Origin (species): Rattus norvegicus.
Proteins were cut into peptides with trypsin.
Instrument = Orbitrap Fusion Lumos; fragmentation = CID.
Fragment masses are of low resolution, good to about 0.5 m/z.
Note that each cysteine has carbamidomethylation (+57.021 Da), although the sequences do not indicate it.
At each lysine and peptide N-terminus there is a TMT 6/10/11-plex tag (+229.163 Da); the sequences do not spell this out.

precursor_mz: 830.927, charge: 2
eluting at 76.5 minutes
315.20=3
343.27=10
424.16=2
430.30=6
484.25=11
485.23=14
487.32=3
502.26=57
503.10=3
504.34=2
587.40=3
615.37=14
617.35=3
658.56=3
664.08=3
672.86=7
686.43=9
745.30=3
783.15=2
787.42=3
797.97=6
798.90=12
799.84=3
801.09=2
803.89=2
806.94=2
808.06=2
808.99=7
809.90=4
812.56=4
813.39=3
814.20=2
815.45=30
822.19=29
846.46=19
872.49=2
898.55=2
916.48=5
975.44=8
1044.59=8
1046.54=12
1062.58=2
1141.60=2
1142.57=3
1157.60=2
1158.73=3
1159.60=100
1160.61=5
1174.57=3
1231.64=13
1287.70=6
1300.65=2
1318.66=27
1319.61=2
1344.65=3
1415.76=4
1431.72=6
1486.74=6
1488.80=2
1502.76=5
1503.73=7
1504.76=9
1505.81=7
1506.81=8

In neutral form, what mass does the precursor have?
1659.839 Da, i.e. (m/z − 1.00728) × 2.

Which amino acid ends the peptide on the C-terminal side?
R, arginine.

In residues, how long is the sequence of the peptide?
The peptide is 14 residues long.

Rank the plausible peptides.
LSGQAETQDQGAAR
Estimated probability: 0.99
Lower-ranked matches: none in contention

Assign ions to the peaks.
315.20 [a(1)]; 343.27 [b(1)]; 430.30 [b(2)]; 484.25 [y(5)-H2O]; 485.23 [y(5)-NH3]; 487.32 [b(3)]; 502.26 [y(5)]; 503.10 [y(5) M+1]; 587.40 [a(4)]; 615.37 [b(4)]; 617.35 [y(6)]; 658.56 [a(5)]; 686.43 [b(5)]; 745.30 [y(7)]; 787.42 [a(6)]; 815.45 [b(6)]; 822.19 [precursor-H2O^2+]; 846.46 [y(8)]; 898.55 [b(7)-H2O]; 916.48 [b(7)]; 975.44 [y(9)]; 1044.59 [b(8)]; 1046.54 [y(10)]; 1141.60 [b(9)-H2O]; 1142.57 [b(9)-NH3]; 1157.60 [y(11)-NH3]; 1159.60 [b(9)]; 1160.61 [b(9) M+1]; 1174.57 [y(11)]; 1231.64 [y(12)]; 1287.70 [b(10)]; 1300.65 [y(13)-H2O]; 1318.66 [y(13)]; 1319.61 [y(13) M+1]; 1344.65 [b(11)]; 1415.76 [b(12)]; 1486.74 [b(13)]

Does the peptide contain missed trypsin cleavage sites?
Zero missed sites.

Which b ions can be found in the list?
b1, b2, b3, b4, b5, b6, b7, b8, b9, b10, b11, b12 and b13.

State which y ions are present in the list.
y5, y6, y7, y8, y9, y10, y11, y12 and y13.